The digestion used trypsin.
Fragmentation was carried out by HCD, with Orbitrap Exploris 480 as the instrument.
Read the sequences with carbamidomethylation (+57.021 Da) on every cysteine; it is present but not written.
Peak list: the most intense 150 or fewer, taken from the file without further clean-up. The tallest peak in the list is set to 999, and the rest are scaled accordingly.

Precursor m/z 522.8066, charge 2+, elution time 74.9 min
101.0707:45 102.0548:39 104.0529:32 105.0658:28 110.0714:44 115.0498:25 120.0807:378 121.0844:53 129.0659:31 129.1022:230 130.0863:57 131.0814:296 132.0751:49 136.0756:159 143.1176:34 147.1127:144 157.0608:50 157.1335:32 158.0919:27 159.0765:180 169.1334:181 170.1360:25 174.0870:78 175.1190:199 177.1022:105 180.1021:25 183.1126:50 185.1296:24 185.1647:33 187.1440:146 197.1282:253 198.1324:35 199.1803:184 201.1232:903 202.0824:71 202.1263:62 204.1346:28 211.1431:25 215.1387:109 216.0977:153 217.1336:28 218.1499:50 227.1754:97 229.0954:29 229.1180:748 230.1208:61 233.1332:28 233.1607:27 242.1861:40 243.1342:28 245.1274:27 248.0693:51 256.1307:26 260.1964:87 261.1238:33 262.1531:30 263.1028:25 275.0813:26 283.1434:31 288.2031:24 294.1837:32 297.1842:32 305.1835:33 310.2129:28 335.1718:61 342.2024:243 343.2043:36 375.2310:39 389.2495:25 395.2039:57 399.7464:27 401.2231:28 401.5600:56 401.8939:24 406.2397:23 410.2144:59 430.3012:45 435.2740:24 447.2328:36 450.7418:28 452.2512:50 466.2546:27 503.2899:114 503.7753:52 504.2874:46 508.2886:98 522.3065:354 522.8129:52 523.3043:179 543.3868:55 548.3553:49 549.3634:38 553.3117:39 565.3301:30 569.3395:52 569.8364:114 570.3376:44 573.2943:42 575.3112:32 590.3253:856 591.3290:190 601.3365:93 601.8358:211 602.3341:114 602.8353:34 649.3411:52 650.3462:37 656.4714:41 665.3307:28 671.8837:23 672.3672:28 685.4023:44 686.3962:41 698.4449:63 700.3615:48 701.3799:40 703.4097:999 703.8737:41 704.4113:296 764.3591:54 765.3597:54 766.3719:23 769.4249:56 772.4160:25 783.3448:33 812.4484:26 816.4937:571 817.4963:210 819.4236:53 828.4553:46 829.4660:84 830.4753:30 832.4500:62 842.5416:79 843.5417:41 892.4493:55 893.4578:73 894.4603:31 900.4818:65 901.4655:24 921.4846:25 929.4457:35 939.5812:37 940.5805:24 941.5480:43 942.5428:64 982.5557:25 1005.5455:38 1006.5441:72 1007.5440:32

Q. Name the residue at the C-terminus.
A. It is arginine (R).

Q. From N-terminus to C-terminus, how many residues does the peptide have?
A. Number of residues: 9.

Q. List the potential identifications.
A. DLLLSNTIR, confident

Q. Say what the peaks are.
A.
m/z 703.4097: y6
m/z 201.1232: a2
m/z 590.3253: y5
m/z 229.1180: b2
m/z 816.4937: y7
m/z 704.4113: y6 isotope
m/z 197.1282: int. TI-H2O
m/z 342.2024: b3
m/z 817.4963: y7 isotope
m/z 175.1190: y1
m/z 591.3290: y5 isotope
m/z 199.1803: int. LL-CO
m/z 187.1440: int. TI-CO
m/z 503.2899: y4
m/z 215.1387: int. TI
m/z 227.1754: int. LL
m/z 174.0870: int. SN-CO
m/z 202.0824: int. SN
m/z 202.1263: a2 isotope
m/z 230.1208: b2 isotope
m/z 685.4023: y6-H2O
m/z 573.2943: y5-NH3
m/z 343.2043: b3 isotope
m/z 198.1324: int. TI-H2O isotope
m/z 158.0919: y1-NH3
m/z 399.7464: y7-H2O++
m/z 389.2495: y3
m/z 288.2031: y2
Further peaks fit a co-eluting peptide: SAGFPVIKDLM(ox)VDR/3 at m/z 521.94, with b2 159.0765, b3 216.0977, b7 672.3672, y6 764.3591, y7 892.4493, y8 1005.5455